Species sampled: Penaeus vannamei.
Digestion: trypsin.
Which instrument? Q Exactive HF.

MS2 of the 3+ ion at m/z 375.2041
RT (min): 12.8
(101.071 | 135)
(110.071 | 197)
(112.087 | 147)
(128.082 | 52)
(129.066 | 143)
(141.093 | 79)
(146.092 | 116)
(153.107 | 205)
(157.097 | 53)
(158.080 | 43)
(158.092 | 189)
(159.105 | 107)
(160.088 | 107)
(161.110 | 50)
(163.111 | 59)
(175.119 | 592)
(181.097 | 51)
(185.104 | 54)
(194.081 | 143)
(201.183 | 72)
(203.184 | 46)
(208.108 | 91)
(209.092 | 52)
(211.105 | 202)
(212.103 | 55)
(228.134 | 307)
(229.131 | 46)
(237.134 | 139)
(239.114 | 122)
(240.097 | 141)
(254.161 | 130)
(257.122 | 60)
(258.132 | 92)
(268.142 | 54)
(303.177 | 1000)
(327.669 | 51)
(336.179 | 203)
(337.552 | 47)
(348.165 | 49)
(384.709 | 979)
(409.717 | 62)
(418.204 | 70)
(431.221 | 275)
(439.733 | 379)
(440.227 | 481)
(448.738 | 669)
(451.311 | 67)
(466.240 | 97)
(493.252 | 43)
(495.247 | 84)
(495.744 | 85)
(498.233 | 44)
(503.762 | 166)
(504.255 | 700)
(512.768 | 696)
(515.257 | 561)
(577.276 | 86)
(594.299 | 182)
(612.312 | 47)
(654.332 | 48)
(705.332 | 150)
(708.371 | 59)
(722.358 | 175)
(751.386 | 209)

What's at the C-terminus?
R = arginine.

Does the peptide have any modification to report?
The answer is no.

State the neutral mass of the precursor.
Multiplying (m/z − 1.00728) by 3 gives a neutral mass of 1122.590 Da.

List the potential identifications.
VQQPRPDGAR
Estimated probability: 99%
Could also be: none found

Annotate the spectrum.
{"175.119": "y1", "303.177": "y3", "418.204": "y4", "515.257": "y5", "258.132": "y5 2+", "336.179": "y6 2+", "384.709": "y7 2+", "448.738": "y8 2+", "512.768": "y9 2+", "228.134": "b2", "158.092": "y1-NH3", "229.131": "y2-NH3", "498.233": "y5-NH3", "654.332": "y6-NH3", "327.669": "y6-NH3 2+", "751.386": "y7-NH3", "440.227": "y8-NH3 2+", "503.762": "y9-H2O 2+", "504.255": "y9-NH3 2+", "211.105": "b2-NH3", "466.240": "b9-H2O 2+", "129.066": "internal GA", "254.161": "internal PR", "257.122": "internal QQ", "594.299": "internal PRPDGA", "101.071": "imm Q", "112.087": "imm R-NH3"}

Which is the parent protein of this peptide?
Uncharacterized protein (C7M84_002119, A0A3R7MDS9), residues 46 to 55 (not unique: other genes encoding it, 1).

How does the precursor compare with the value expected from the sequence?
The error is +0.9 ppm, given a calculated m/z of 375.2037.